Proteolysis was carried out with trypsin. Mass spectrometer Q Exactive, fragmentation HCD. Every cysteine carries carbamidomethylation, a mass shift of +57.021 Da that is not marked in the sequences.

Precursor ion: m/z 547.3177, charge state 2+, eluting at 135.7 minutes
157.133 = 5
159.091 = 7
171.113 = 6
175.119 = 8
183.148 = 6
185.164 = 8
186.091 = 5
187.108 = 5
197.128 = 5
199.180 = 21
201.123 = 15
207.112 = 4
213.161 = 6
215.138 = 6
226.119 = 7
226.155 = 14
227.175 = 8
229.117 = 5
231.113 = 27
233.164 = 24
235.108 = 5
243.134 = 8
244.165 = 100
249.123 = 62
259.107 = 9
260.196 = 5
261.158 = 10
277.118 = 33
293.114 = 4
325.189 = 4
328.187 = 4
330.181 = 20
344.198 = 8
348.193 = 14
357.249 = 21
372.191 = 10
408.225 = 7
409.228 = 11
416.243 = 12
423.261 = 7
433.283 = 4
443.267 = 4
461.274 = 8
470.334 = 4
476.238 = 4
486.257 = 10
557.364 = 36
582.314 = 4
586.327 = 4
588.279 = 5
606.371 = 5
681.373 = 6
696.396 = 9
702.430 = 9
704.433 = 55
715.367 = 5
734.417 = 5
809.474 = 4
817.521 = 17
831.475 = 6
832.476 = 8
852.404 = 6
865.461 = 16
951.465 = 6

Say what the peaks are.
- y2, 244.165
- y3, 357.249
- y4, 470.334
- y5, 557.364
- y6, 704.433
- y7, 817.521
- b2, 277.118
- y2-H2O, 226.155
- b2-H2O, 259.107
- b3-H2O, 372.191
- a2, 249.123
- int. IL-CO, 199.180
- int. SI, 201.123
- int. FS-CO, 207.112
- int. IL, 227.175
- int. FI-CO, 233.164
- int. FS, 235.108
- int. FI, 261.158
- int. IFS-H2O, 330.181
- int. IFS, 348.193
- int. FIF, 408.225
- int. IFSI, 461.274

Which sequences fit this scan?
EFIFSILPK
Confidence: 0.99

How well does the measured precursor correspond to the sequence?
Error in ppm: -1.0 (calculated m/z 547.3182).

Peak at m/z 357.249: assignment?
m/z 357.249 is identified as y3, representing the last 3 residues (LPK), charge 1+.

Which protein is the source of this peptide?
Alcohol dehydrogenase (adh2, O67285), residues 205 to 213.